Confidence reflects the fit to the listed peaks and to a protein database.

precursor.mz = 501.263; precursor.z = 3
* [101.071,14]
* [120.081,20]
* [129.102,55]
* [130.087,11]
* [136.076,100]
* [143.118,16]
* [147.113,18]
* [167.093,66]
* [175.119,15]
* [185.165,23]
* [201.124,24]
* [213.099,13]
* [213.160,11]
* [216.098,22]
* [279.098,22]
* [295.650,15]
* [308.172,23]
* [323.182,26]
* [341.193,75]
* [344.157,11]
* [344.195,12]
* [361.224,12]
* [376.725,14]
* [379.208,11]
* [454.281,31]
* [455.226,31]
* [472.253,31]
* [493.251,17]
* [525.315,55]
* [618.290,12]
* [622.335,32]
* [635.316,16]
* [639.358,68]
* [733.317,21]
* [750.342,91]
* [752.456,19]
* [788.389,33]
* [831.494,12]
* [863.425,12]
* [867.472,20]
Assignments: 101.071 is immonium Q, 129.102 is y1-H2O, 130.087 is y1-NH3, 136.076 is immonium Y, 147.113 is y1, 216.098 is SQ internal, 279.098 is YD internal, 308.172 is LH[+57.0215] internal, 323.182 is y2-H2O, 341.193 is y2, 344.157 is SQQ internal, 344.195 is b3, 376.725 is y6++, 379.208 is ALH[+57.0215] internal, 454.281 is y3, 455.226 is b4-NH3, 472.253 is b4, 493.251 is NALH[+57.0215] internal, 525.315 is y4, 618.290 is b5-NH3, 622.335 is y5-NH3, 635.316 is b5, 639.358 is y5, 733.317 is b6-NH3, 750.342 is b6, 863.425 is b7, 867.472 is y7
Interpretation: KSQQYDLNALH[+57.0215]K (fairly high)
Mods: carbamidomethylation on H11
Molecular formula: C65H104N20O21
Share of listed intensity explained: 75%
Backbone bonds with an ion: 9 of 11
Observed mass: 1500.767 Da
Order taken from the database: K1-Q3

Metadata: Species sampled: Homo sapiens. Recorded for this sample: material: sperm; extract: acid-extracted protamines, gel bands of protamine 1 and 2. For digestion, trypsin was used. The instrument in this experiment was Orbitrap Fusion Lumos.